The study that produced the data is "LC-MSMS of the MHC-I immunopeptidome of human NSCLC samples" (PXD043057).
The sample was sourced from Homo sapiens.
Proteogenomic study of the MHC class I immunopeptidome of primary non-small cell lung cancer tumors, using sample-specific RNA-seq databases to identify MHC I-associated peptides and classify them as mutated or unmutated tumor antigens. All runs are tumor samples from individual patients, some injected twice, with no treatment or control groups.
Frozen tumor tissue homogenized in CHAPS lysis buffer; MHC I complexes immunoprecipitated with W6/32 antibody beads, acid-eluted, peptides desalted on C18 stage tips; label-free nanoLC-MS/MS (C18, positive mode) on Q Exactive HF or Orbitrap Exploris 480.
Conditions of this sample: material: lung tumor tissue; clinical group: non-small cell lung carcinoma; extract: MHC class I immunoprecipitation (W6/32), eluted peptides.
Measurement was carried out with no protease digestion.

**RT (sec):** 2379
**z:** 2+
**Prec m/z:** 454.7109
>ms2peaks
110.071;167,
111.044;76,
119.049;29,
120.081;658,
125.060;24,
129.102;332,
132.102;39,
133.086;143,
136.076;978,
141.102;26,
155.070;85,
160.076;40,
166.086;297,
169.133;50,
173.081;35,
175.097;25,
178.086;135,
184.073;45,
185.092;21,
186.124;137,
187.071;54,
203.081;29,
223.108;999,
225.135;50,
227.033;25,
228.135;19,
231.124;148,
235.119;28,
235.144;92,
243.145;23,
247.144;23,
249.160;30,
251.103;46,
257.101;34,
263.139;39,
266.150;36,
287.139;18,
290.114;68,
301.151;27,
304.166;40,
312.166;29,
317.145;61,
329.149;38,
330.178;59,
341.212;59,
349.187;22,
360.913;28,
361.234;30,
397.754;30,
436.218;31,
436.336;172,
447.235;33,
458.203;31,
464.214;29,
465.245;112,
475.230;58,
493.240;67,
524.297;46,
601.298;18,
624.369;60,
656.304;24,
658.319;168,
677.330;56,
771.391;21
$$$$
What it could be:
* SYGKGSYF (99%)
Chemical formula: C43H57N9O13 | Calculated monoisotopic mass: 907.4076 Da | Explained intensity: 59% | Bond coverage: 6 of 7
Annotated peaks: 166.086 is y1, 329.149 is y2, 601.298 is y5, 301.151 is y5(2+), 658.319 is y6, 251.103 is b2, 436.218 is b4, 493.240 is b5, 290.114 is b3-18, 475.230 is b5-18, 223.108 is a2, 465.245 is a5, 186.124 is int GK, 243.145 is int GKG, 330.178 is int GKGS, 349.187 is int YGK, 120.081 is immonium F, 136.076 is immonium Y